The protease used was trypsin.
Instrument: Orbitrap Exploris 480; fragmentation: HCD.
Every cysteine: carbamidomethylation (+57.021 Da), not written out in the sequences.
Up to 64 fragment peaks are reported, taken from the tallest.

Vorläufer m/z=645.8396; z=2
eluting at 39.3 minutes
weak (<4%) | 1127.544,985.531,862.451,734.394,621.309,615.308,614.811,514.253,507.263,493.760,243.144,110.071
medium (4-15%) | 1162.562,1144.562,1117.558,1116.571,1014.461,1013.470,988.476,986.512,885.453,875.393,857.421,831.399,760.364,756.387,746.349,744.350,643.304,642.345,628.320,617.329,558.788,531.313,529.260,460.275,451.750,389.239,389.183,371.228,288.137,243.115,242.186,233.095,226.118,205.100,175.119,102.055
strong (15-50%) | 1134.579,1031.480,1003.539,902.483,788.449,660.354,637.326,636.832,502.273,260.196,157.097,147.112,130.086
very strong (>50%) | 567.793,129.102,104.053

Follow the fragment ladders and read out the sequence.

Precursor m/z 645.8396 at 2+ works out to 1289.665 Da neutral mass.

y-ion ladder, read starting at the C-terminus, from H2O plus a proton (19.018):
y1 147.112: +128.094 = K
y2 260.196: +113.084 = L/I
y3 389.239: +129.043 = E
y4 460.275: +71.036 = A
y5 531.313: +71.038 = A
y6 660.354: +129.041 = E
y7 788.449: +128.095 = K
y9 1003.539: +215.090 = possibly N + T, or Q + S (order not shown)
y10 1134.579: +131.040 = M
Mass difference, last y ion to MH+: 156.09 = possibly R, or G + V (order not shown)

b-ion ladder, read starting at the N-terminus, from a single proton (1.007):
b ion 157.097: +156.090 = possibly R, or G + V (order not shown)
b ion 288.137: +131.040 = M
b ion 389.183: +101.046 = T
b ion 760.364: +371.181 = a stretch that the mass alone does not identify
b ion 831.399: +71.035 = A
b ion 1031.480: +200.081 = possibly A + E (order not shown)
b ion 1144.562: +113.082 = L/I
From: last b ion; to: whole peptide (MH+ - H2O); difference: 128.10 = K

Joining the ladders at b 389.183 and y 788.449: 114.05 = N

Sequence with mass gaps: [156.090 Da]MTNKEAAELK. Any L could be I.

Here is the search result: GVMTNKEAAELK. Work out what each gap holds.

GV weighs 156.090, for the gap of 156.090.
The peptide's calculated mass is 1289.665 Da.

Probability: 99%
Annotated peaks: 102.055 is imm. E, 104.053 is imm. M, 129.102 is a2, 130.086 is y1-NH3, 147.112 is y1, 157.097 is b2, 205.100 is internal MT-CO, 233.095 is internal MT, 242.186 is y2-H2O, 243.144 is internal NK, 260.196 is y2, 288.137 is b3, 371.228 is y3-H2O, 389.183 is b4, 389.239 is y3, 451.750 is y8++, 460.275 is y4, 493.760 is y9-NH3++, 502.273 is y9++, 531.313 is y5, 558.788 is y10-H2O++, 567.793 is y10++, 617.329 is y11++, 636.832 is precursor-H2O++, 637.326 is precursor-NH3++, 642.345 is y6-H2O, 660.354 is y6, 760.364 is b7, 788.449 is y7, 831.399 is b8, 985.531 is y9-H2O, 986.512 is y9-NH3, 1003.539 is y9, 1013.470 is b10-H2O, 1014.461 is b10-NH3, 1031.480 is b10, 1116.571 is y10-H2O, 1117.558 is y10-NH3, 1127.544 is b11-NH3, 1134.579 is y10, 1144.562 is b11